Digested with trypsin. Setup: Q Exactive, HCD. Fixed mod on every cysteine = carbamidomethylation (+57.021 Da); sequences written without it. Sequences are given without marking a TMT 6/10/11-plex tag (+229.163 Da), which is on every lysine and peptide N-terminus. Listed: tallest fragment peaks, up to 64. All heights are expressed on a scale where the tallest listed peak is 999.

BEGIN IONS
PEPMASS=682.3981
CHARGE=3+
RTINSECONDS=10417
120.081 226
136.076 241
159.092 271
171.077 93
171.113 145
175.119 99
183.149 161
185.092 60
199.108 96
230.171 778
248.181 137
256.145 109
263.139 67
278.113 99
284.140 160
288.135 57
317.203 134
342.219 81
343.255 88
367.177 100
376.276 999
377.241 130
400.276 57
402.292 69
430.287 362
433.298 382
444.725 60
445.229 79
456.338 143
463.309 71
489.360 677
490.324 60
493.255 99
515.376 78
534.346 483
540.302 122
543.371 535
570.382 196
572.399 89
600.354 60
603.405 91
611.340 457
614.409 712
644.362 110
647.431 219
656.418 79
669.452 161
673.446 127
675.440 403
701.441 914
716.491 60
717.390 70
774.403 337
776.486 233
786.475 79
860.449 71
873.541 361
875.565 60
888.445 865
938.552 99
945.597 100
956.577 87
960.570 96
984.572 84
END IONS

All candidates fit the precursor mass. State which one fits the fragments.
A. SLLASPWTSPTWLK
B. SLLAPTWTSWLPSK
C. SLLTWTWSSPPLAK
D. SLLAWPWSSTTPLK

SLLASPWTSPTWLK, labeled A. b and y ions matched to peaks: 12 for A, 7 for B, 4 for C and 6 for D.

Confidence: 99%
Interpreted peaks: y1 376.276, b5 701.441, whole tag 230.171, b4 614.409, y2 489.360, b3 543.371, y3 675.440, b2 430.287, y5 873.541, immonium W 159.092, y4 776.486, internal PW 284.140, internal PT-CO 171.113, b1 317.203, a5 673.446, internal PW-CO 256.145, internal PT 199.108, y6 960.570, a7 956.577, b7 984.572, a3 515.376, a2 402.292, internal SP 185.092, internal WT 288.135